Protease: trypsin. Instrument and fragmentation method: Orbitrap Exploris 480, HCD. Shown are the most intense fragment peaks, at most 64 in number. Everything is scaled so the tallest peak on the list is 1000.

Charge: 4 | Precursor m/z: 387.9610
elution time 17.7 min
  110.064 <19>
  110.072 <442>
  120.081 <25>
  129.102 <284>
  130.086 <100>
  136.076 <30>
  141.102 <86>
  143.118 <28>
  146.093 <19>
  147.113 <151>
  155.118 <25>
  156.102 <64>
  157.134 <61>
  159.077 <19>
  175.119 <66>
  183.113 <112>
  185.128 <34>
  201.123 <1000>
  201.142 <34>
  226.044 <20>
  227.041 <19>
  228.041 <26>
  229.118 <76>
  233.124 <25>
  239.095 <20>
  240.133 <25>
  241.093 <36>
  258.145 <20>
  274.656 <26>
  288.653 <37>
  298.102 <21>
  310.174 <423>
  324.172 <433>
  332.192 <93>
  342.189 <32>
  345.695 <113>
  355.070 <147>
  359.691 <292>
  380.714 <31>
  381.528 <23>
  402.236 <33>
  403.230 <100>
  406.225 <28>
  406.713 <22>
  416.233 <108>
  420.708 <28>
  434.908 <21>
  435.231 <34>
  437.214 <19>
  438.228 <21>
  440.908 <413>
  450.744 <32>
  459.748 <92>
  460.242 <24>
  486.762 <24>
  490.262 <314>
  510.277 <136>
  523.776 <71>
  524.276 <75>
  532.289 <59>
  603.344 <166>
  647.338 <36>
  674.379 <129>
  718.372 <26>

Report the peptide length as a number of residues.
15 residues in total.

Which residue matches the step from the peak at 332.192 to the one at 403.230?
Subtraction gives 71.038, which matches the residue mass of alanine (A) (71.037).

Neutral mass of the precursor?
That works out to 1547.815 Da: (m/z − 1.00728) × 4.

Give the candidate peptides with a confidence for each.
DLANRPAHALSAGQK
ID confidence: 0.99

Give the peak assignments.
147.113 → y1
332.192 → y3
403.230 → y4
490.262 → y5
603.344 → y6
674.379 → y7
406.225 → y8++
440.908 → y13+++
229.118 → b2
438.228 → b8++
129.102 → y1-H2O
130.086 → y1-NH3
258.145 → y2-NH3
201.123 → a2
157.134 → internal LA-CO
159.077 → internal SA
185.128 → internal LA
342.189 → internal ANR
110.072 → imm(H)

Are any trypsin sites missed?
The peptide contains none.